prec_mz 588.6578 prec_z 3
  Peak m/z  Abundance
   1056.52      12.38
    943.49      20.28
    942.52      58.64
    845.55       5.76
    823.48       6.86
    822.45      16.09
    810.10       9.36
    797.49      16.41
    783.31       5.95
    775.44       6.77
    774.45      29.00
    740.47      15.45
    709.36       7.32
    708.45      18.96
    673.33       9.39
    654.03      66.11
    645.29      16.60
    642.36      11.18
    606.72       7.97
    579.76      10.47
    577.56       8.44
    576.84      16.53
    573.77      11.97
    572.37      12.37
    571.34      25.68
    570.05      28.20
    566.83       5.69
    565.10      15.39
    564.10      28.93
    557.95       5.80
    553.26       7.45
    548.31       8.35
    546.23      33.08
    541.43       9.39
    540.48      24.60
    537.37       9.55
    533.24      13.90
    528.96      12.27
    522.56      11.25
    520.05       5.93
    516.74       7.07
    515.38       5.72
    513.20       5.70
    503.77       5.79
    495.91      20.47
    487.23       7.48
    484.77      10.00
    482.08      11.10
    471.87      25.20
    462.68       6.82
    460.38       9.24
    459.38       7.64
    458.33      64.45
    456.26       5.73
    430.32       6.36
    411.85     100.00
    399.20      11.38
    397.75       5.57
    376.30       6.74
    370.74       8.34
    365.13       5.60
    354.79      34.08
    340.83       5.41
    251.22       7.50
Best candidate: [TMT6plex]-IDIHNPATNEVVGR (high)
Mods: a TMT 6/10/11-plex tag on the N-terminus | Chemical formula: C73[13C]4H127N22[15N]O24 | Explained intensity: 59% | Bonds covered: 7 of 13 | Observed mass: 1762.952 Da | Specificity: one end was not made by the enzyme | Residues whose order the peaks leave open: I1-D2, N9-R14
Explained peaks: 673.33 is y6+, 774.45 is y7+, 845.55 is y8+, 942.52 is y9+, 471.87 is y9++, 1056.52 is y10+, 528.96 is y10++, 654.03 is y12++, 458.33 is b2+, 571.34 is b3+, 708.45 is b4+, 354.79 is b4++, 822.45 is b5+, 411.85 is b5++, 460.38 is b6++, 495.91 is b7++, 546.23 is b8++, 537.37 is b8-H2O++, 459.38 is b2+ iso1, 572.37 is b3+ iso1, 709.36 is b4+ iso1, 775.44 is y7+ iso1, 823.48 is b5+ iso1, 943.49 is y9+ iso1

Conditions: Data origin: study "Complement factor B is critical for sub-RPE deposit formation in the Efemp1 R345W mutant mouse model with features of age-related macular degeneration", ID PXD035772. Source organism: Mus musculus. The study tests whether alternative complement pathway factor B (Cfb) is needed for sub-RPE deposit formation in Efemp1 R345W knock-in mice, a model with features of age-related macular degeneration. Eye proteomes from aged mice of different genotypes were compared by TMT11 multiplexed quantitative proteomics. All runs are fractions of one pooled labelled sample. Proteolysis was carried out with trypsin. MS instrument: Orbitrap Fusion Lumos | fragmentation: CID. MS2 resolution: low (0.5 m/z tolerance).